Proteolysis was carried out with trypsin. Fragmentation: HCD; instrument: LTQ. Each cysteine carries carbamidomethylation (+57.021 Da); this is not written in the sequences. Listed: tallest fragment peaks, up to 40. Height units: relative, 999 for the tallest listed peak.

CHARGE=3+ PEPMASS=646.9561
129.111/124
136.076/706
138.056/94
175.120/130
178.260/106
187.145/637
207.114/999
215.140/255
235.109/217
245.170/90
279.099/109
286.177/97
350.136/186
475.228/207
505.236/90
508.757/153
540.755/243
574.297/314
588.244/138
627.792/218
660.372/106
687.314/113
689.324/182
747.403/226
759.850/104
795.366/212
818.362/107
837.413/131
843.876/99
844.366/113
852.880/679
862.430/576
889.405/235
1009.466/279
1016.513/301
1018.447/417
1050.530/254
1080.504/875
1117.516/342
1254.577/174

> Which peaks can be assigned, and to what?
- 475.228: y4
- 574.297: y5
- 689.324: y6
- 818.362: y7
- 889.405: y8
- 1018.447: y9
- 1117.516: y10
- 1254.577: y11
- 627.792: y11^2
- 759.850: y13^2
- 795.366: y14^2
- 852.880: y15^2
- 235.109: b2
- 350.136: b3
- 843.876: y15-H2O^2
- 844.366: y15-NH3^2
- 207.114: a2
- 279.099: int(YD)
- 136.076: immonium Y

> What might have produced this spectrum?
AYDATYHVEAEDVGRQD
Estimated confidence: very strong
Other possibilities: n/a